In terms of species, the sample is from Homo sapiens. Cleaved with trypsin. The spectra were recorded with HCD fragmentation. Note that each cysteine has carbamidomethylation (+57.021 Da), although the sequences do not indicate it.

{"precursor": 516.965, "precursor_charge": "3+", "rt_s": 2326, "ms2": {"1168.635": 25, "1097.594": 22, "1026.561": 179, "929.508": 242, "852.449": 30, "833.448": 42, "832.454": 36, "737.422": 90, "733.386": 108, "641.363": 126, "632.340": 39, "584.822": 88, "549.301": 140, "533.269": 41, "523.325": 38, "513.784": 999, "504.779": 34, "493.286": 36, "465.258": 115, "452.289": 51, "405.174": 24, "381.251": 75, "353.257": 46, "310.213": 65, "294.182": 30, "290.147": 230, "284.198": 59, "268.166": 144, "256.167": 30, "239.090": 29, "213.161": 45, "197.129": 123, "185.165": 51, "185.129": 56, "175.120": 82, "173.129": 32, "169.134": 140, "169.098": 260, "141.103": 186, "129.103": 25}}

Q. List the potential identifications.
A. {"APVLAAPPVTVKDDR": "99%"}

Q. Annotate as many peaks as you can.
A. 175.120 [y_1], 290.147 [y_2], 405.174 [y_3], 533.269 [y_4], 632.340 [y_5], 733.386 [y_6], 832.454 [y_7], 929.508 [y_8], 465.258 [y_8²⁺], 1026.561 [y_9], 513.784 [y_9²⁺], 1097.594 [y_10], 549.301 [y_10²⁺], 1168.635 [y_11], 584.822 [y_11²⁺], 641.363 [y_12²⁺], 493.286 [y_14³⁺], 169.098 [b_2], 268.166 [b_3], 381.251 [b_4], 452.289 [b_5], 523.325 [b_6], 504.779 [y_9-H2O²⁺], 141.103 [a_2], 353.257 [a_4], 169.134 [PV-CO internal], 185.129 [LA internal], 185.165 [VL-CO internal], 197.129 [PV internal], 213.161 [VL internal], 256.167 [LAA internal], 284.198 [VLA internal], 294.182 [PPV internal], 310.213 [PVL internal]